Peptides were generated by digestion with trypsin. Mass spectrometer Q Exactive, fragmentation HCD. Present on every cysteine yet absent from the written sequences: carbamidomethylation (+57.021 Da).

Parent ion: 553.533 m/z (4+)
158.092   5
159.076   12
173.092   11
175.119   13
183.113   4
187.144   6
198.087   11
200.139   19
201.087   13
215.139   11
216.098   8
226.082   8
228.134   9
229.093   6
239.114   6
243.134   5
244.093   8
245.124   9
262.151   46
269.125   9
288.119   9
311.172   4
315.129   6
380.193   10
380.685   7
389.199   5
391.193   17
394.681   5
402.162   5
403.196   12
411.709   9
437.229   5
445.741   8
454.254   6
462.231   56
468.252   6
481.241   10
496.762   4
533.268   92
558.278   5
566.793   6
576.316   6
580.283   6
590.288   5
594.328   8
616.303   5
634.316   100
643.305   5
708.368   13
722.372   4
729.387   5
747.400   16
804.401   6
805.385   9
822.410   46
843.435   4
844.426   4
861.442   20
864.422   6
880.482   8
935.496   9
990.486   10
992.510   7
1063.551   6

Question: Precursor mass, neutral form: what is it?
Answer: 2210.103 Da, the result of (m/z minus 1.00728) times 4.

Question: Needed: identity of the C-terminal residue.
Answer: The residue is arginine (R).

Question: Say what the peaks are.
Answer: 175.119 is y1 +R; 262.151 is y2 +S; 391.193 is y3 +E; 462.231 is y4 +A; 533.268 is y5 +A; 634.316 is y6 +T; 747.400 is y7 +L; 861.442 is y8 +N; 990.486 is y9 +E; 243.134 is b2 +LE; 380.193 is b3 +H; 481.241 is b4 +T; 594.328 is b5 +I; 708.368 is b6 +N; 822.410 is b7 +N; 411.709 is b7 2+; 935.496 is b8 +L; 468.252 is b8 2+; 992.510 is b9 +G; 496.762 is b9 2+; 1063.551 is b10 +A; 158.092 is y1-NH3; 245.124 is y2-NH3; 616.303 is y6-H2O; 729.387 is y7-H2O; 843.435 is y8-H2O; 576.316 is b5-H2O; 804.401 is b7-H2O; 805.385 is b7-NH3; 403.196 is b7-NH3 2+; 566.793 is b11-H2O 2+; 215.139 is a2; 159.076 is internal-AS; 173.092 is internal-TA; 198.087 is internal-GAS-H2O; 200.139 is internal-IN-CO; 201.087 is internal-AE; 216.098 is internal-GAS; 226.082 is internal-EN-H2O; 228.134 is internal-IN; 229.093 is internal-NN; 239.114 is internal-HT; 244.093 is internal-EN; 288.119 is internal-SAE; 315.129 is internal-AEN; 402.162 is internal-SAEN

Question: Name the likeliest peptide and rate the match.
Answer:
- LEHTINNLGASAENLTAAESR (0.99)

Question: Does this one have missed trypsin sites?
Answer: Missed sites: 0.

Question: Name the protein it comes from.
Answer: Flagellin (fla, L7VMT1, Thermoclostridium stercorarium), residues 352 to 372.

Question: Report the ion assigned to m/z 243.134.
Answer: mz=243.134; ion=b2; description=the first 2 residues (LE), charge 1+

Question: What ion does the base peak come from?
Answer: You are looking at y6 at m/z 634.316, which corresponds to the last 6 residues (TAAESR), charge 1+.